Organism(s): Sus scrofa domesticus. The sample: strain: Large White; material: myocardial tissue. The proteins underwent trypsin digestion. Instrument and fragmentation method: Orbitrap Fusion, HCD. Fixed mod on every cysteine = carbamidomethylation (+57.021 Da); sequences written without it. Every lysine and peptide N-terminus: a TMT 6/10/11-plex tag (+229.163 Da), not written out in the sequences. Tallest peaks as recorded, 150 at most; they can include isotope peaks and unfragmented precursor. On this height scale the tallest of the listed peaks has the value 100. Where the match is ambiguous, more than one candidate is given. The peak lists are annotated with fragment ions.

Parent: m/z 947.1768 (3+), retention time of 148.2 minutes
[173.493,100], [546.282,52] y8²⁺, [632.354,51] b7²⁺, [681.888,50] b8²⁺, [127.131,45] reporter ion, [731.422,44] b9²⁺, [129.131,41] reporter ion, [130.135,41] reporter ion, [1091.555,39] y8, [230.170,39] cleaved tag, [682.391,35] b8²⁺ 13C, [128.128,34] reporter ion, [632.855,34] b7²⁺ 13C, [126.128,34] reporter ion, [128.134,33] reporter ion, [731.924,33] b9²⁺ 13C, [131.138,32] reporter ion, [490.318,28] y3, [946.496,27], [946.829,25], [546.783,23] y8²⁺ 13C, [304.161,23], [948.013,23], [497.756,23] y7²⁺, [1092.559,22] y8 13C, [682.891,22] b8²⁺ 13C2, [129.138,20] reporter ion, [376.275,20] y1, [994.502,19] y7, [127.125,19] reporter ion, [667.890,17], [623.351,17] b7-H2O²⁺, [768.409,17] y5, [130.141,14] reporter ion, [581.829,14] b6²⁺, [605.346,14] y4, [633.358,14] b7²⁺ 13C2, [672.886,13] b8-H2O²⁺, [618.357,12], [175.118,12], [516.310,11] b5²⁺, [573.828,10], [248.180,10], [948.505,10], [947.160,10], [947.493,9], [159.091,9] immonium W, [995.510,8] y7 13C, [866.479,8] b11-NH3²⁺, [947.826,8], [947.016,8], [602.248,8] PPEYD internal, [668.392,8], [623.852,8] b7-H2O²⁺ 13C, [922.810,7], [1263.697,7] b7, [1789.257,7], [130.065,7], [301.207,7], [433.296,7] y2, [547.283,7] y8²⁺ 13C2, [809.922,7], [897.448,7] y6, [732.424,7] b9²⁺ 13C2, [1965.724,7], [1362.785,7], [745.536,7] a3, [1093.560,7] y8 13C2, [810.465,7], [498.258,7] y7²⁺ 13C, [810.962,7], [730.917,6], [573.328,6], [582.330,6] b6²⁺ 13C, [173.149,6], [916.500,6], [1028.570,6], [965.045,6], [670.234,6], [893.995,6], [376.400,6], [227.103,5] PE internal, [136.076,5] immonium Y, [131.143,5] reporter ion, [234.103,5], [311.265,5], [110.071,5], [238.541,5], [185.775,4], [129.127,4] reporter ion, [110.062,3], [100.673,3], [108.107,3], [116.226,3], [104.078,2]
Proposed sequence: VSKEEMTVVWTPPEYDGGK
Confidence: almost certain
Precursor error: +0.1 ppm | Explained intensity: 70% | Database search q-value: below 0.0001 | Precursor neutral mass: 2838.509 Da | Order taken from the database: V1-E5, W10-T11